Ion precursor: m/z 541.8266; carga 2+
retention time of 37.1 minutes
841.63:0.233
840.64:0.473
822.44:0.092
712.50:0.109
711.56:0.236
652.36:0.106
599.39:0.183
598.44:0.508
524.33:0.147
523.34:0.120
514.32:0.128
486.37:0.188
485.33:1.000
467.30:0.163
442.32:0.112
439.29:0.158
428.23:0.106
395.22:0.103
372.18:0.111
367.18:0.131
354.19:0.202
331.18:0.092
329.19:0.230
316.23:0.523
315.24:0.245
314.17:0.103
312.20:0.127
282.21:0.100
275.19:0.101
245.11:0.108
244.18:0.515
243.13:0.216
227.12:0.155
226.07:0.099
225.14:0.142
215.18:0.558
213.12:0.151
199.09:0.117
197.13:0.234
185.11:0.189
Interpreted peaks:
- 275.19: y3
- 598.44: y6
- 711.56: y7
- 840.64: y8
- 243.13: b2
- 372.18: b3
- 225.14: b2-H2O
- 354.19: b3-H2O
- 467.30: b4-H2O
- 215.18: a2
- 485.33: y5 or b4
- 599.39: y6 isotope
- 712.50: y7 isotope
- 841.63: y8 isotope
Best match: EIEILPLAGK (99%)
Mass error: +0.3 ppm; Cleavages seen: 4 of 9; Residues whose order the peaks leave open: E1-I2, L5-L7, A8-K10

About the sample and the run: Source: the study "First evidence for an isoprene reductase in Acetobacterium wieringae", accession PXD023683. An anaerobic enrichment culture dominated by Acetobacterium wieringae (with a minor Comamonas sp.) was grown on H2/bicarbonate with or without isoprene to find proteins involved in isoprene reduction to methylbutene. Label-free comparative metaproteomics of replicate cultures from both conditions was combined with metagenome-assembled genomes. Conditions of this sample: organism: enrichment culture (Acetobacterium wieringae and Comamonas sp.); material: cells; medium: H2/bicarbonate minimal medium; treatment: no isoprene; time: 10 days. Proteins were digested with trypsin. Mass spectrometer Orbitrap Fusion Lumos, fragmentation HCD. Fragments were measured at unit resolution, so match them within 0.5 m/z.